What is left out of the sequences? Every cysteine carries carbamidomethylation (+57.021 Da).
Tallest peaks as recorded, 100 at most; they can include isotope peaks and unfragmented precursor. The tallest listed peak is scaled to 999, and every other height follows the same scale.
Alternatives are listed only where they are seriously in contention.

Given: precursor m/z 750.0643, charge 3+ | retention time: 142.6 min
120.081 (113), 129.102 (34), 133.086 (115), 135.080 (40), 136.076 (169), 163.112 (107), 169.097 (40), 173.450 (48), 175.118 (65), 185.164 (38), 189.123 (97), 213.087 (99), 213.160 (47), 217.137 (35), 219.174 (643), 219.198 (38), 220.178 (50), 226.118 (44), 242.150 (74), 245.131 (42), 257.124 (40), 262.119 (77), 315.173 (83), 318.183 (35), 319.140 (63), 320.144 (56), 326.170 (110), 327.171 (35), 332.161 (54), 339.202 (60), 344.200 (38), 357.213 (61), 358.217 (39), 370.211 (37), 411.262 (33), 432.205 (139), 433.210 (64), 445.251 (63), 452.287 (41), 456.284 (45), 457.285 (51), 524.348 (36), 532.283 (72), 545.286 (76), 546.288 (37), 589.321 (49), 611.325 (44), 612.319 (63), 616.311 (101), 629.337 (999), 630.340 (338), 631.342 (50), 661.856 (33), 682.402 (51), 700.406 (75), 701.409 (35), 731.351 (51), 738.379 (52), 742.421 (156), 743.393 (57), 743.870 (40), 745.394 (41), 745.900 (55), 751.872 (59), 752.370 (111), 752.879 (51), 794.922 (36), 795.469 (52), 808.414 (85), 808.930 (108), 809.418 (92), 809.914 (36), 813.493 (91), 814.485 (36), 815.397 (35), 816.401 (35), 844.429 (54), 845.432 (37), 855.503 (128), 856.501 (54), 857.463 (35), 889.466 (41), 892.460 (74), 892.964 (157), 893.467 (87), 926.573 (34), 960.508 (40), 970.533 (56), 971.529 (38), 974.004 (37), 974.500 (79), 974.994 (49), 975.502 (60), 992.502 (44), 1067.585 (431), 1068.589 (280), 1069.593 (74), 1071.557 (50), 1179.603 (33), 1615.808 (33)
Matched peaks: 120.081 -> imm. F, 136.076 -> imm. Y, 189.123 -> y2, 332.161 -> int(PAY), 432.205 -> b3, 433.210 -> b3 iso1, 545.286 -> b4, 546.288 -> b4 iso1, 616.311 -> b5, 629.337 -> y12(2+), 731.351 -> b6, 751.872 -> b13(2+), 808.414 -> b14(2+), 844.429 -> b7, 845.432 -> b7 iso1, 892.460 -> b16(2+), 892.964 -> b16(2+) iso1, 893.467 -> b16(2+) iso2, 970.533 -> y9, 971.529 -> y9 iso1, 974.004 -> b17(2+), 974.500 -> b17(2+) iso1, 974.994 -> b17(2+) iso2, 975.502 -> b17(2+) iso3, 1615.808 -> b14
Match: FFHLADLFLSSSHLPAYLVA, probability 0.99
Modifications: none; Monoisotopic mass: 2247.1728 Da; Intensity explained: 33%; Bonds covered: 12 of 19; Source protein: Nucleolar complex protein 4 homolog (NOC4L, Q9BVI4); Residues: 347-366; Species: Homo sapiens; Specificity: one end was not made by the enzyme; Order taken from the database: F1-H3, L9-S11, S12-H13, P15-A16, V19-A20

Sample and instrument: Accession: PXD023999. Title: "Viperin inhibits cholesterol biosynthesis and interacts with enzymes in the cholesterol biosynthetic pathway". Species sampled: Homo sapiens. The digesting enzyme was trypsin. Mass spectrometer Orbitrap Fusion, fragmentation HCD.